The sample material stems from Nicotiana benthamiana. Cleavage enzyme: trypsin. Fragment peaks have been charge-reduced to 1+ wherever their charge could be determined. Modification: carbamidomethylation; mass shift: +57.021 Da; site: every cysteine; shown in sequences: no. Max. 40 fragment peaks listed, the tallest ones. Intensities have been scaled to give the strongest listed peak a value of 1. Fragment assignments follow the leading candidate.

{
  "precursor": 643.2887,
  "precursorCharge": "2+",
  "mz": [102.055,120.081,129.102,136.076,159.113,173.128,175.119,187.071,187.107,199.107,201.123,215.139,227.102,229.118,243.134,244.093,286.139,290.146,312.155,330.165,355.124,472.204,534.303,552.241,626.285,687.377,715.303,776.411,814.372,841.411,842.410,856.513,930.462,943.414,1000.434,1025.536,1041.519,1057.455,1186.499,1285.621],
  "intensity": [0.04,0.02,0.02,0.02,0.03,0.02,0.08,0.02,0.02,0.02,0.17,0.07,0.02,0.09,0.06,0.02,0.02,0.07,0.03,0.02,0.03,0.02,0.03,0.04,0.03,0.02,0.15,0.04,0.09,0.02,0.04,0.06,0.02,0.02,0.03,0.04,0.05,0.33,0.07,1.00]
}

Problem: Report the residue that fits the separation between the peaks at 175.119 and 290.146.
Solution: The gap equals 115.027 and corresponds to aspartate (D), which has a residue mass of 115.027.

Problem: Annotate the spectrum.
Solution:
ion	m/z
y1	175.12
y2	290.15
y4	552.24
y5	715.30
y6	814.37
y7	943.41
y8	1000.43
y9	1057.46
y10	1186.50
b2	229.12
b3	286.14
b5	472.20
a2	201.12
internal EG	187.07
internal EGG	244.09
E immonium	102.06
F immonium	120.08
Y immonium	136.08

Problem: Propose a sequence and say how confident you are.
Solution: VEGGEVYFDDR
ID confidence: 99%
Other possibilities: -

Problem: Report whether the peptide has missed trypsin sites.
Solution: No missed sites.